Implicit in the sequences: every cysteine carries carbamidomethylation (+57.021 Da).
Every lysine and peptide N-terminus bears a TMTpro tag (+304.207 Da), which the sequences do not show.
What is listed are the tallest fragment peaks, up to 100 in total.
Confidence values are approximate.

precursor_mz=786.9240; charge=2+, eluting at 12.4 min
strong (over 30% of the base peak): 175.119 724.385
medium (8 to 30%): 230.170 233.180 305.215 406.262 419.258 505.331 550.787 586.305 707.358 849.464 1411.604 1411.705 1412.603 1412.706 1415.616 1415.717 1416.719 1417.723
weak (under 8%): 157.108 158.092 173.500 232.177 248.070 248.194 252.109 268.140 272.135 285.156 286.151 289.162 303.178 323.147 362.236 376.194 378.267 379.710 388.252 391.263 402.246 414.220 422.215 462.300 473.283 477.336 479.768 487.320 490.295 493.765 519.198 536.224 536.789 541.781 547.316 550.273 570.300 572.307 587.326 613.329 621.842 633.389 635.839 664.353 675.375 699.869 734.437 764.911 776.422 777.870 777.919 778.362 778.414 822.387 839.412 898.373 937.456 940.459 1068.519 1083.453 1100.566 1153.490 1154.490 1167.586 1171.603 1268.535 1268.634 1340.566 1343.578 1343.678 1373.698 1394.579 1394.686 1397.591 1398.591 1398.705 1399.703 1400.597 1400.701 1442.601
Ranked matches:
#1 TVQTDHNAVQR: confident
Chemical formula: C59[13C]7H110N20[15N]2O22
Share of listed intensity explained: 52%
Neutral mass: 1571.833 Da
Order not shown by the fragments: none
Interpreted peaks:
ion	m/z
y(1)-H2O	157.108
y(1)-NH3	158.092
y(1)	175.119
int. HN	252.109
int. NAV	285.156
y(2)-NH3	286.151
y(2)	303.178
cleaved tag	305.215
int. HNA	323.147
a(1)	378.267
y(3)	402.246
b(1)	406.262
int. HNAV	422.215
y(4)	473.283
a(2)	477.336
b(2)-H2O	487.320
b(6)^2+	493.765
b(2)	505.331
b(7)-H2O^2+	541.781
b(7)^2+	550.787
y(5)-NH3	570.300
b(8)^2+	586.305
y(5)	587.326
b(3)	633.389
b(9)^2+	635.839
b(10)^2+	699.869
y(6)-NH3	707.358
y(6)	724.385
b(4)	734.437
precursor-H2O^2+	777.919
precursor-NH3^2+	778.414
y(7)-NH3	822.387
y(7)	839.412
b(5)	849.464
y(8)	940.459
y(9)	1068.519
b(7)	1100.566
y(10)	1167.586
b(8)	1171.603

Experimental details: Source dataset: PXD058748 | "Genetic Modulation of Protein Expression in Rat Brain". The specimen is from Rattus norvegicus. Proteins were subjected to digestion with trypsin. Peptides were fragmented with HCD and the spectra were recorded on Orbitrap Fusion.